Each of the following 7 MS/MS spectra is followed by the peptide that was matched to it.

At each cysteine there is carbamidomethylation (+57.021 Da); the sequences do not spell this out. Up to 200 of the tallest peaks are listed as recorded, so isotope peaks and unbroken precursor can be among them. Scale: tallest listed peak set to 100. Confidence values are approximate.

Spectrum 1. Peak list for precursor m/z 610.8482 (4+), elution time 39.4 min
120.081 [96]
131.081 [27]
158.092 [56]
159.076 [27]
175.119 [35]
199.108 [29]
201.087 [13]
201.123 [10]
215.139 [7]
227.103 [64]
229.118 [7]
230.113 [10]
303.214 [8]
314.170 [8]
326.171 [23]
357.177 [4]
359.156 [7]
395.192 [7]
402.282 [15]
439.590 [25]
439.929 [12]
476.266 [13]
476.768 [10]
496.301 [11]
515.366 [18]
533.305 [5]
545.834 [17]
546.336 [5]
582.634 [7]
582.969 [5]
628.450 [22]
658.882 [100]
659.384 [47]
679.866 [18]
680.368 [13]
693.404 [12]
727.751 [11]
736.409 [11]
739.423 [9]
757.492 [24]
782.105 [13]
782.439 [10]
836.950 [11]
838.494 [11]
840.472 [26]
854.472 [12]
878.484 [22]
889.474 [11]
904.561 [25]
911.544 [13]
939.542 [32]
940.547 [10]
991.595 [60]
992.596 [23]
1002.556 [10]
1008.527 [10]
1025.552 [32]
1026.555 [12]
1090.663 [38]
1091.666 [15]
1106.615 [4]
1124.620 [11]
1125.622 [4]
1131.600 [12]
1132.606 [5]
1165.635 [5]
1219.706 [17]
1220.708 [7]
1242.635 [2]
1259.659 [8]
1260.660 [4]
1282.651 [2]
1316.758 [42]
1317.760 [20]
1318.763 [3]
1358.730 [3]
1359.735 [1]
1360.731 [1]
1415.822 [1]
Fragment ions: 175.119 y1 +R, 303.214 y2 +K, 402.282 y3 +V, 515.366 y4 +L, 628.450 y5 +L, 757.492 y6 +E, 904.561 y7 +F, 991.595 y8 +S, 496.301 y8++, 1090.663 y9 +V, 545.834 y9++, 1219.706 y10 +E, 1316.758 y11 +P, 658.882 y11++, 439.590 y11+++, 1415.822 y12 +V, 838.494 y14++ +LF, 878.484 b9, 1025.552 b10 +F, 1124.620 b11 +V, 1008.527 b10-NH3, 1106.615 b11-H2O, 158.092 a2, 131.081 internal-TG-CO, 159.076 internal-TG, 199.108 internal-PE-CO, 201.123 internal-EV-CO, 227.103 internal-PE, 229.118 internal-EV, 230.113 internal-ATG, 326.171 internal-VPE, 120.081 immonium F, 439.929 y11+++ M+1, 546.336 y9++ M+1, 659.384 y11++ M+1, 992.596 y8 M+1, 1026.555 b10 M+1, 1091.666 y9 M+1, 1125.622 b11 M+1, 1220.708 y10 M+1, 1317.760 y11 M+1, 1318.763 y11 M+2
ID: NATGPRPALFVPEVSFELLVKR
Confidence: 99%
Calculated monoisotopic mass: 2439.3638 Da
Precursor error: -0.0 ppm
Taxon: Homo sapiens
Precursor neutral mass: 2439.364 Da

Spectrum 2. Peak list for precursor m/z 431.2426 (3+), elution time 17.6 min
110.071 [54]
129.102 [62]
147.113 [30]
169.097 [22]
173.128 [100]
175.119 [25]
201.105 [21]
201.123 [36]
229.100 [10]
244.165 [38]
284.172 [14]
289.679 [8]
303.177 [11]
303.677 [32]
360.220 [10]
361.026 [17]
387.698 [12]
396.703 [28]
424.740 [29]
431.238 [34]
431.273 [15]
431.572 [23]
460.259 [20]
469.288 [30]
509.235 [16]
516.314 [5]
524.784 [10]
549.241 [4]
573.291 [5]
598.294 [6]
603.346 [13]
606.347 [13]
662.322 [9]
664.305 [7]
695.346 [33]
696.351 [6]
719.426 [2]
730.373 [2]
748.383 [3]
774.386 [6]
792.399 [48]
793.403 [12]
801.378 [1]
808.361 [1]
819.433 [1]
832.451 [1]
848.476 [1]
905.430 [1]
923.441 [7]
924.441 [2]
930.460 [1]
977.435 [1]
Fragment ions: 147.113 y1 +K, 244.165 y2 +P, 573.291 y5 +EAE, 469.288 b5, 606.347 b6 +H, 303.677 b6++, 719.426 b7 +L, 360.220 b7++, 848.476 b8 +E, 424.740 b8++, 460.259 b9++ +A, 524.784 b10++ +E, 129.102 y1-H2O, 110.071 immonium H
ID: RALGAHLEAEPK
Confidence: 99%
Calculated monoisotopic mass: 1290.7044 Da
Precursor error: +1.2 ppm
Taxon: Homo sapiens
Precursor neutral mass: 1290.706 Da

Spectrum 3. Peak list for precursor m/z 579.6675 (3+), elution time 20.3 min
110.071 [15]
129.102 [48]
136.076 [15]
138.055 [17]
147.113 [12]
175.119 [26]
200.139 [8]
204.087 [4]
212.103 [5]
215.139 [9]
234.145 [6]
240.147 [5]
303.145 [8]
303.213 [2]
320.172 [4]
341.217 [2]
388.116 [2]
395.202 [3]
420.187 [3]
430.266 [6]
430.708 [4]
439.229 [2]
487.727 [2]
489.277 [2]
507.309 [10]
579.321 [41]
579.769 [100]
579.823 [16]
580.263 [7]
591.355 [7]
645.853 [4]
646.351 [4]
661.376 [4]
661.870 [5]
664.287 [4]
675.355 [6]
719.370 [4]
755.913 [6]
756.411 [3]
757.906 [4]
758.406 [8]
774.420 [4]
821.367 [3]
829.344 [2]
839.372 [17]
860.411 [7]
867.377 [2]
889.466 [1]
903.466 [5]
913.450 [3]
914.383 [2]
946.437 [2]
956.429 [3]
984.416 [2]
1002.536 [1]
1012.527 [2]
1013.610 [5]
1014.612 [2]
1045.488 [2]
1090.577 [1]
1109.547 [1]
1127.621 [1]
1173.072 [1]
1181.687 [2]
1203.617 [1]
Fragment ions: 147.113 y1 +K, 303.213 y2 +R, 430.266 y7++, 1013.610 y9 +PG, 507.309 y9++, 1181.687 y11 +PA, 591.355 y11++, 755.913 y14++ +EEA, 129.102 y1-H2O, 756.411 y14++ M+1, 1014.612 y9 M+1
ID: IIEEAPAPGIKSEVRK
Confidence: 90%
Calculated monoisotopic mass: 1735.9832 Da
Precursor error: -1.5 ppm
Taxon: Homo sapiens
Precursor neutral mass: 1735.981 Da

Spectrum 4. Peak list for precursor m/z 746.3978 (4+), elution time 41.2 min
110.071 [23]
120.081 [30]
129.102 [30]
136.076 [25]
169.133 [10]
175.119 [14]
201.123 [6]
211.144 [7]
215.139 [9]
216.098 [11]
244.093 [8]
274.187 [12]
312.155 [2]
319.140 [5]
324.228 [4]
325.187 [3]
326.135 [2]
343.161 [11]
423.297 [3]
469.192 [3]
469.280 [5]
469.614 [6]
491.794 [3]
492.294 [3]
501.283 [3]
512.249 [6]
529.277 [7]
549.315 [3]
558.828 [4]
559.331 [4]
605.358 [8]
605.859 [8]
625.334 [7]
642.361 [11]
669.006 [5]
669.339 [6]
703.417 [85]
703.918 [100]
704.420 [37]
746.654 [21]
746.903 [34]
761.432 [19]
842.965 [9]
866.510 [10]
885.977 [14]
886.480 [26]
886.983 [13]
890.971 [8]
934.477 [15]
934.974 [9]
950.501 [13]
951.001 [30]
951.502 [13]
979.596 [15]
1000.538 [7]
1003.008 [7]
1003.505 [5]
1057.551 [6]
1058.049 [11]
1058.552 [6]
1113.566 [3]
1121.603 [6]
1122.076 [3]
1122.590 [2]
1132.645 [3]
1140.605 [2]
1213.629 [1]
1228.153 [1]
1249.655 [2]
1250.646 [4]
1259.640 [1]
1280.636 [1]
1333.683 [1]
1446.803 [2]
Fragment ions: 175.119 y1 +R, 274.187 y2 +V, 491.794 y8++, 605.358 y10++ +LN, 703.417 y12++ +PV, 469.280 y12+++, 885.977 y15++ +SYD, 950.501 y16++ +E, 1057.551 y18++ +DV, 319.140 b3 +FGN, 529.277 b5 +PL, 642.361 b6 +L, 512.249 b5-NH3, 625.334 b6-NH3, 501.283 a5, 312.155 internal-DPV, 324.228 internal-PLL, 325.187 internal-NPL, 343.161 internal-VQD, 423.297 internal-PLLV, 120.081 immonium F, 136.076 immonium Y, 469.614 y12+++ M+1, 492.294 y8++ M+1, 605.859 y10++ M+1, 703.918 y12++ M+1, 704.420 y12++ M+2, 886.480 y15++ M+1, 886.983 y15++ M+2, 1058.049 y18++ M+1, 1058.552 y18++ M+2
ID: FGNPLLVQDVESYDPVLNPVLNREVR
Confidence: 90%
Calculated monoisotopic mass: 2981.5611 Da
Precursor error: +0.3 ppm
Taxon: Homo sapiens
Precursor neutral mass: 2981.562 Da

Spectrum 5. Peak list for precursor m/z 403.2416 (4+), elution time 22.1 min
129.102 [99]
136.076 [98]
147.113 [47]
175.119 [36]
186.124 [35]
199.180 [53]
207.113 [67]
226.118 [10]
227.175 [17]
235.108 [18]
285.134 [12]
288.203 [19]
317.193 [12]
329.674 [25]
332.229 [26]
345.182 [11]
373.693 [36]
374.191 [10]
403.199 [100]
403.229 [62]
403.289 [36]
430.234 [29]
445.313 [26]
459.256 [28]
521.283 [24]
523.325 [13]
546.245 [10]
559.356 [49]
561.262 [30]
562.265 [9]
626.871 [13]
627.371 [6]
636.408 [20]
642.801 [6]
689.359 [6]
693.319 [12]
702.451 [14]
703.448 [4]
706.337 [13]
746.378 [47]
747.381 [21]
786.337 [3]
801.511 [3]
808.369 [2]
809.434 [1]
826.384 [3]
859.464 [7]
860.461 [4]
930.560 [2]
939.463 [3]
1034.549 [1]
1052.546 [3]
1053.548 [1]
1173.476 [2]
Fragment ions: 147.113 y1 +K, 332.229 y3 +GK, 445.313 y4 +I, 702.451 y7 +GSI, 930.560 y9 +EV, 626.871 y12++ +HGK, 227.175 b2 +LL, 809.434 b7, 1052.546 b10 +VGS, 129.102 y1-H2O, 1034.549 b10-H2O, 199.180 a2, 627.371 y12++ M+1, 703.448 y7 M+1, 1053.548 b10 M+1
ID: LLMHGKEVGSIIGKK
Confidence: 99%
Calculated monoisotopic mass: 1608.9385 Da
Precursor error: -0.8 ppm
Precursor neutral mass: 1608.937 Da

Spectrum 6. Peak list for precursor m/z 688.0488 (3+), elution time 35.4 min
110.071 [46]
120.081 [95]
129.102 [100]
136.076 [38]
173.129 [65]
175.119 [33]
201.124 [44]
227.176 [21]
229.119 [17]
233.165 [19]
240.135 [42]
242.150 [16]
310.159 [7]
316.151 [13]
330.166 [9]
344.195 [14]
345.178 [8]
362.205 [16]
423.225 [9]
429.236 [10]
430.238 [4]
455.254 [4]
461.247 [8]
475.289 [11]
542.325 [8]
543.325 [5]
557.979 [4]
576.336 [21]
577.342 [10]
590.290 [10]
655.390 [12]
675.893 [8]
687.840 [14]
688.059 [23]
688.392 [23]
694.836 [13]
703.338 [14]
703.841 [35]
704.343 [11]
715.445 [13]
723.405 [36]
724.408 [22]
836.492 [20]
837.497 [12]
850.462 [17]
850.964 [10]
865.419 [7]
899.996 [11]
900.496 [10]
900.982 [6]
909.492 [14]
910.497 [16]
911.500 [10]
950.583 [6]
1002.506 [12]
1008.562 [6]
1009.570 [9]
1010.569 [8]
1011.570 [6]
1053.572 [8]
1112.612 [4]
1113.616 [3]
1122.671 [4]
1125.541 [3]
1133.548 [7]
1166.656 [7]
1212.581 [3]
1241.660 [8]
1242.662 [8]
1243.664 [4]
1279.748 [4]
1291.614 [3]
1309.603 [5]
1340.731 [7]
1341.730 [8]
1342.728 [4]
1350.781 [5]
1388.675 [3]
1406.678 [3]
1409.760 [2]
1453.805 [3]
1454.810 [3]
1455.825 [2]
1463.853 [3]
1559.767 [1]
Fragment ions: 175.119 y1 +R, 1053.572 y8, 1166.656 y9 +I, 1279.748 y10 +L, 1350.781 y11 +A, 675.893 y11++, 1463.853 y12 +L, 229.119 b2 +LD, 1009.570 b10, 201.124 a2, 110.071 immonium H, 1010.569 b10 M+1, 1011.570 b10 M+2
ID: LDAGNQLALIEELHKEIR
Confidence: 90%
Calculated monoisotopic mass: 2061.1219 Da
Precursor error: +1.3 ppm
Taxon: Homo sapiens
Precursor neutral mass: 2061.125 Da

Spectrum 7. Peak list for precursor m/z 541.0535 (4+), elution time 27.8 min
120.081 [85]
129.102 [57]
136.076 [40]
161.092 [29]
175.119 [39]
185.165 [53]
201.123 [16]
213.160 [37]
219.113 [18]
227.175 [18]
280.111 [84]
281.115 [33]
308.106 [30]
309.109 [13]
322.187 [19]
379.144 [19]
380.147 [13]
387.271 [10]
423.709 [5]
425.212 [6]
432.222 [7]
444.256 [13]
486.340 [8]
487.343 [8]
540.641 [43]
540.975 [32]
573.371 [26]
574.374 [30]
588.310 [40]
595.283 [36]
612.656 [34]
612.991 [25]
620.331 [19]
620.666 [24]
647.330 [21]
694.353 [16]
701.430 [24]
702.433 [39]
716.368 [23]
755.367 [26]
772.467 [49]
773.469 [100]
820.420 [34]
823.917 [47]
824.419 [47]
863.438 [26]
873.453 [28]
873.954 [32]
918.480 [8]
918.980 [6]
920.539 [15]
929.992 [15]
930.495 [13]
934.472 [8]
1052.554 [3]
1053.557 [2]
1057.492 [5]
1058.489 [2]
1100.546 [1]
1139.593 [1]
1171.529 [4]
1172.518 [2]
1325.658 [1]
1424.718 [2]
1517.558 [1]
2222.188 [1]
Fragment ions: 175.119 y1 +R, 1057.492 y8, 1171.529 y9 +N, 820.420 y13++, 918.480 y15++ +PV, 612.656 y15+++, 213.160 b2 +VL, 873.453 b15++, 755.367 y12-NH3++, 185.165 a2, 612.991 y15+++ M+1, 873.954 b15++ M+1, 918.980 y15++ M+1, 1058.489 y8 M+1
ID: VLLPVLLNKNHDNCDKIR
Confidence: 90%
Calculated monoisotopic mass: 2160.1837 Da
Precursor error: +0.5 ppm
Taxon: Homo sapiens
Precursor neutral mass: 2160.185 Da

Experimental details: Sample from Homo sapiens. The study asks how cells balance plasma membrane budding and late endosome fusion in extracellular vesicle release, following up a CRISPRa screen that identified MARCKSL1 as a regulator of CD63 surface display. These runs are gel bands from TurboID proximity biotinylation pull-downs used to find MARCKSL1 interaction partners in human cells. Peptides were generated by digestion with trypsin. Fragmentation | HCD.